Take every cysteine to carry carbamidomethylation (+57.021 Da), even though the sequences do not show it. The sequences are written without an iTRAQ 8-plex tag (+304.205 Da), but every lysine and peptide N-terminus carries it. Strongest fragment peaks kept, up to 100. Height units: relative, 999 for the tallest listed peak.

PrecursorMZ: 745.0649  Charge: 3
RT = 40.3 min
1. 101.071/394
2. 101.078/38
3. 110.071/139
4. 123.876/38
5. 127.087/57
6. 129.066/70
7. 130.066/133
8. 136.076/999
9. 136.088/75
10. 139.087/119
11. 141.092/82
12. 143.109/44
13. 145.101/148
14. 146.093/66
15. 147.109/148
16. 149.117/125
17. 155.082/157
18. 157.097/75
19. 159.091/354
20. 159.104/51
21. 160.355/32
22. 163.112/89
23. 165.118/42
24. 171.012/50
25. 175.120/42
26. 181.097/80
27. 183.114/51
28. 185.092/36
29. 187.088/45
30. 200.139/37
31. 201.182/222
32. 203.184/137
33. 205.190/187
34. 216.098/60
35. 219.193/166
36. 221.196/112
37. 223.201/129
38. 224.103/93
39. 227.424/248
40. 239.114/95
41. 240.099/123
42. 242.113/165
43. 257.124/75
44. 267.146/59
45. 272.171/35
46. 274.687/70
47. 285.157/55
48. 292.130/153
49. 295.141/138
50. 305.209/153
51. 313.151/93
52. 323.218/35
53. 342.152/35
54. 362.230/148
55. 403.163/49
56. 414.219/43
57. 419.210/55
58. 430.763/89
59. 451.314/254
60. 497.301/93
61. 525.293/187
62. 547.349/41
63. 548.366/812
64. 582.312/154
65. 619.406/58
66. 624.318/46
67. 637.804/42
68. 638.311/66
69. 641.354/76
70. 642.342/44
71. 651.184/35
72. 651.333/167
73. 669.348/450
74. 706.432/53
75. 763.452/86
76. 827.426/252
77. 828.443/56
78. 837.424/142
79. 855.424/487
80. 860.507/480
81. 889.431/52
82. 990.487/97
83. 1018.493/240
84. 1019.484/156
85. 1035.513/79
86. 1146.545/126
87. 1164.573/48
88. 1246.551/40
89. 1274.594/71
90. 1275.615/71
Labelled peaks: 451.31 = y1, 548.37 = y2, 274.69 = y2^2, 619.41 = y3, 706.43 = y4, 763.45 = y5, 860.51 = y6, 430.76 = y6^2, 362.23 = b1, 525.29 = b2, 582.31 = b3, 669.35 = b4, 855.42 = b5, 1018.49 = b6, 1146.55 = b7, 1274.59 = b8, 651.33 = b4-H2O, 837.42 = b5-H2O, 497.30 = a2, 641.35 = a4, 827.43 = a5, 990.49 = a6, 127.09 = internal PG-CO, 155.08 = internal PG, 216.10 = internal GSA, 242.11 = internal PGS, 257.12 = internal QQ, 101.07 = immonium Q, 136.08 = immonium Y, 159.09 = immonium W, 305.21 = cleaved tag
Putative peptide: GYGSWYQQVPGSAPK
How sure: 0.99
PTMs: only the fixed ones | Error: -2.7 ppm | Explained intensity: 59% | From protein: Ig-like domain-containing protein (A0A452E8D3) | Species: Capra hircus

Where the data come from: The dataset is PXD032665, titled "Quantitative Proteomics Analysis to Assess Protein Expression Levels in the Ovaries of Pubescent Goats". Sample: Capra hircus. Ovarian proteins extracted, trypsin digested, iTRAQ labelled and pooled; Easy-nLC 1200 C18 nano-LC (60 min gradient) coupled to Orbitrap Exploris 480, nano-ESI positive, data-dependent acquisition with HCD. Recorded for this sample: strain: Anhui white goat; material: ovary; itraq mix: prepubertal and pubertal ovaries. The digestion used trypsin.